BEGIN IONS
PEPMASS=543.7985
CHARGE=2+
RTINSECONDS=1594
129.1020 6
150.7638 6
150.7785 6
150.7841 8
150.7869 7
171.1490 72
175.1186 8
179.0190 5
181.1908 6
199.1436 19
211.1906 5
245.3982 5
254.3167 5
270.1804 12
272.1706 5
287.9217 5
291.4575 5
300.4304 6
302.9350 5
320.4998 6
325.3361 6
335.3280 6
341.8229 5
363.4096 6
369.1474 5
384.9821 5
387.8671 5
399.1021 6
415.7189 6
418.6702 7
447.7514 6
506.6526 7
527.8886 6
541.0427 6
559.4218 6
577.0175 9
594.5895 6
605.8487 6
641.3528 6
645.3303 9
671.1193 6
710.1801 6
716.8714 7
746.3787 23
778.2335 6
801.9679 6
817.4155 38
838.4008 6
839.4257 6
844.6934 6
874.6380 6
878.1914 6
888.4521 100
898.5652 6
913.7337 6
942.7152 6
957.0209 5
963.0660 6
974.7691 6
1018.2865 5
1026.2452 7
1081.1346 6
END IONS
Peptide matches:
1) VVAATNQVER 0.99
Mods: none; Theoretical neutral mass: 1085.5829 Da; Precursor mass error: -0.4 ppm; Intensity explained: 47%; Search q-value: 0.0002; Source protein: Actin-related protein (CHLRE_06g249300v5, A0A2K3DLW2); Residues: 207-216; Protein's organism: Chlamydomonas reinhardtii; Measured neutral mass: 1085.582 Da; Residues the ladder does not order: N6-E9
Matched peaks: y8 at 888.45, a2 at 171.15, y7 at 817.42, y6 at 746.38, b2 at 199.14, b3 at 270.18, y5 at 645.33, y1 at 175.12

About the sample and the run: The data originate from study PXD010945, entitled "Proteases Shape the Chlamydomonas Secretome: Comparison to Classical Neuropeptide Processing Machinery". Sample species: Chlamydomonas reinhardtii. Sample conditions: material: soluble secretome of mating gametes; extract: SDS-PAGE gel slice, tryptic digest. Proteolysis: trypsin. Spectrometer: Orbitrap Fusion.